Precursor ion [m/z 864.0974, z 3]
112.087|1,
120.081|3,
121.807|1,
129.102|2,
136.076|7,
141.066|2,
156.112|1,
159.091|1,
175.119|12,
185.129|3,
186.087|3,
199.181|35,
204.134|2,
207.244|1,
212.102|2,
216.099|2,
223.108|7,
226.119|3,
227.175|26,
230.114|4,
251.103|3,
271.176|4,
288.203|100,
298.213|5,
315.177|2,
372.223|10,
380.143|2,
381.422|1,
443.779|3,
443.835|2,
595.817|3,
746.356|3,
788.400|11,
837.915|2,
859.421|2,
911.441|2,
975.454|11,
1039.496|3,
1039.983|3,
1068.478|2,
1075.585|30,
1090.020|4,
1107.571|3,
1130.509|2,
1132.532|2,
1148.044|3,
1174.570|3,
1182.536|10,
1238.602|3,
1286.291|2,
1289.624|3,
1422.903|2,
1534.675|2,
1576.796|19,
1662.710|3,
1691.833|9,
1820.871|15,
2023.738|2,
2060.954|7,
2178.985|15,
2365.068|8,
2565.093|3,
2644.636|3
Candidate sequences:
  ILANTQEEDSAVEDQRAFVADLR [99%]
Chemical formula: C109H176N32O41
Calculated monoisotopic mass: 2589.2671 Da
Bonds covered: 12 of 22
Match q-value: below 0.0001
Stretches of unproven order: S10-E13, Q15-D21
Peak annotations:
112.087|1 <immonium R-NH3>,
120.081|3 <immonium F>,
121.807|1 <none>,
129.102|2 <none>,
136.076|7 <none>,
141.066|2 <none>,
156.112|1 <none>,
159.091|1 <none>,
175.119|12 <y1>,
185.129|3 <internal LA>,
186.087|3 <internal AN>,
199.181|35 <a2>,
204.134|2 <none>,
207.244|1 <none>,
212.102|2 <internal TQ-H2O>,
216.099|2 <internal NT>,
223.108|7 <none>,
226.119|3 <none>,
227.175|26 <b2>,
230.114|4 <internal TQ>,
251.103|3 <none>,
271.176|4 <y2-NH3>,
288.203|100 <y2>,
298.213|5 <b3>,
315.177|2 <none>,
372.223|10 <none>,
380.143|2 <none>,
381.422|1 <none>,
443.779|3 <none>,
443.835|2 <none>,
595.817|3 <y10++>,
746.356|3 <none>,
788.400|11 <none>,
837.915|2 <y15-NH3++>,
859.421|2 <none>,
911.441|2 <none>,
975.454|11 <y17++>,
1039.496|3 <y18++>,
1039.983|3 <none>,
1068.478|2 <none>,
1075.585|30 <y9>,
1090.020|4 <y19++>,
1107.571|3 <none>,
1130.509|2 <none>,
1132.532|2 <none>,
1148.044|3 <none>,
1174.570|3 <none>,
1182.536|10 <y21++>,
1238.602|3 <none>,
1286.291|2 <none>,
1289.624|3 <none>,
1422.903|2 <none>,
1534.675|2 <none>,
1576.796|19 <y14>,
1662.710|3 <none>,
1691.833|9 <y15>,
1820.871|15 <y16>,
2023.738|2 <none>,
2060.954|7 <y18-NH3>,
2178.985|15 <y19>,
2365.068|8 <none>,
2565.093|3 <none>,
2644.636|3 <none>

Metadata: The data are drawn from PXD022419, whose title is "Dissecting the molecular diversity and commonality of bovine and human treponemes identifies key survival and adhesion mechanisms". Sample details: material: cell pellet. The proteins underwent trypsin digestion. The peptides were measured on Q Exactive.